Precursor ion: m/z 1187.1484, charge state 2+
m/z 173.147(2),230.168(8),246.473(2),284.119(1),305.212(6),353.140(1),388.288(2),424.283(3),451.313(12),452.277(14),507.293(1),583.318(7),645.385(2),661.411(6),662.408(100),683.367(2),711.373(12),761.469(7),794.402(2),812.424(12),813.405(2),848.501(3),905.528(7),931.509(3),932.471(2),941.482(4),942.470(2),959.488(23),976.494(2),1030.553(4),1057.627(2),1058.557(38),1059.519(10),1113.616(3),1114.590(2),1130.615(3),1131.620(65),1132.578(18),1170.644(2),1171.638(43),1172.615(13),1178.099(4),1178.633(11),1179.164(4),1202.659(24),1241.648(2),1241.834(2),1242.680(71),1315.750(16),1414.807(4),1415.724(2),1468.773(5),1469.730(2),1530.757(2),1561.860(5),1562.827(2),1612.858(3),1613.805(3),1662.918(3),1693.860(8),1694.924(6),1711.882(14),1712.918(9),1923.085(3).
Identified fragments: 451.313 (y_1 +K[TMTpro]); 662.408 (y_3 +PN); 761.469 (y_4 +V); 848.501 (y_5 +S); 905.528 (y_6 +G); 1131.620 (y_8 +PE); 1202.659 (y_9 +A); 1315.750 (y_10 +L); 1414.807 (y_11 +V); 1561.860 (y_12 +F); 1662.918 (y_13 +T); 452.277 (b_1 +[TMTpro]-F); 583.318 (b_2 +M); 711.373 (b_3 +Q); 812.424 (b_4 +T); 959.488 (b_5 +F); 1058.557 (b_6 +V); 1171.638 (b_7 +L); 1242.680 (b_8 +A); 1468.773 (b_10 +PE); 1711.882 (b_13 +GSV); 645.385 (y_3-NH3); 1113.616 (y_8-H2O); 1114.590 (y_8-NH3); 794.402 (b_4-H2O); 941.482 (b_5-H2O); 942.470 (b_5-NH3); 1693.860 (b_13-H2O); 424.283 (a_1); 1178.633 (precursor-NH3(2+)); 284.119 (int(PEG)); 305.212 (whole tag)
Likeliest peptide: [TMTpro]-FMQTFVLAPEGSVPNK[TMTpro]
How sure: secure, 99%
Also possible: n/a
PTMs: a TMTpro tag on the N-terminus and a TMTpro tag on K16
Precursor error: -10.0 ppm
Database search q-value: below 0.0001
Order not fixed by the main ion series: P9-E10, P14-N15

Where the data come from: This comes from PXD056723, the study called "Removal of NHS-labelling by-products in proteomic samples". The study's record names Homo sapiens and Bos taurus. Conditions of this sample: strain: Expi293; material: cell line tryptic peptides; treatment: Tris quench. Protease for the digest: trypsin. The instrument in this experiment was Orbitrap Ascend; ions were fragmented by HCD.